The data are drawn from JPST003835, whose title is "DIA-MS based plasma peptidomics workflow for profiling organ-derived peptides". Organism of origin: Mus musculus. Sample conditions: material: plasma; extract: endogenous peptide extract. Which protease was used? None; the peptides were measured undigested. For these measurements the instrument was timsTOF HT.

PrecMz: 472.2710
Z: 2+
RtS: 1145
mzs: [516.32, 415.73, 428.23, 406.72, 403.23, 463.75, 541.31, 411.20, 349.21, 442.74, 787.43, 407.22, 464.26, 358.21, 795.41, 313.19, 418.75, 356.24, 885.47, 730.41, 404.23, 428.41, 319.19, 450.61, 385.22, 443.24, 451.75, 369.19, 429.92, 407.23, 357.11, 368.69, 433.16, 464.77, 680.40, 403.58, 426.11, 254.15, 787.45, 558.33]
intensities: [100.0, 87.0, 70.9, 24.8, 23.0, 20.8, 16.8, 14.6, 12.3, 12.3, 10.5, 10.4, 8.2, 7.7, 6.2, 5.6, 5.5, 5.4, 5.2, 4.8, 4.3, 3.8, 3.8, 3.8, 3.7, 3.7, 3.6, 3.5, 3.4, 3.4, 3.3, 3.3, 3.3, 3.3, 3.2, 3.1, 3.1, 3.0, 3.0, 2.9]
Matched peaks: 403.23 (y3), 516.32 (y4), 730.41 (y6), 787.43 (y7), 313.19 (b3), 428.23 (b4), 541.31 (b5), 349.21 (b6++), 406.72 (b7++), 385.22 (y3-H2O), 411.20 (b4-NH3), 795.41 (b7-NH3), 463.75 (parent-NH3++)
Leading candidate: RGVDIRDL
Posterior probability: 99%
Mods: none
Monoisotopic mass: 942.5247 Da
Precursor error: +2.9 ppm
Intensity explained: 60%
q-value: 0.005
Observed mass: 942.527 Da
Residues whose order the peaks leave open: none